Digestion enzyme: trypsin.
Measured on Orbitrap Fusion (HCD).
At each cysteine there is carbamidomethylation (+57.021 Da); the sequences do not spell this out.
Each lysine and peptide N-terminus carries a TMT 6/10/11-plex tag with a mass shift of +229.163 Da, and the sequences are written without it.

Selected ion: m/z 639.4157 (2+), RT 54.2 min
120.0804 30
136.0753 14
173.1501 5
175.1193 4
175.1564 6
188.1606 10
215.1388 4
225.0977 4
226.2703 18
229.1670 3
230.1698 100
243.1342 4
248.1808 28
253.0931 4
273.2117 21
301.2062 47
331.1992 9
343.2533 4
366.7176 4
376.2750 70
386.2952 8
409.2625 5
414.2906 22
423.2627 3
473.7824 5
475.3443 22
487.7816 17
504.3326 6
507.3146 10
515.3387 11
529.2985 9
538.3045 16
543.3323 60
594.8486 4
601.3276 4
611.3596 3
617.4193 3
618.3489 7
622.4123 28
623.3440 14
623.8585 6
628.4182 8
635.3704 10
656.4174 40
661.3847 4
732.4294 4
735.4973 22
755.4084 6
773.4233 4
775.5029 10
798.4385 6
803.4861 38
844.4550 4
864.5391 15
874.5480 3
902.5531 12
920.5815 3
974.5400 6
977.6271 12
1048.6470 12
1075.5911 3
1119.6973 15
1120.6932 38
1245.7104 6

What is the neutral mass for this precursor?
Result 1276.817 Da; calc: (m/z − 1.00728) × 2.

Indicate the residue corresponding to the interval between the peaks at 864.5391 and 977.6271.
The step is 113.0880; leucine or isoleucine (L/I) has residue mass 113.0841 and matches it.

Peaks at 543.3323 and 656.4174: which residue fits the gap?
Subtraction gives 113.0851, which matches the residue mass of leucine or isoleucine (L/I) (113.0841).

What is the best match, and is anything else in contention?
1. ALELFVK (confident)

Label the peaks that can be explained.
120.0804 Imm-F, 215.1388 LE-CO internal, 230.1698 cleaved tag, 243.1342 LE internal, 273.2117 a1, 301.2062 b1, 376.2750 y1, 386.2952 a2, 414.2906 b2, 475.3443 y2, 515.3387 a3, 543.3323 b3, 622.4123 y3, 628.4182 a4, 656.4174 b4, 735.4973 y4, 803.4861 b5, 864.5391 y5, 902.5531 b6, 977.6271 y6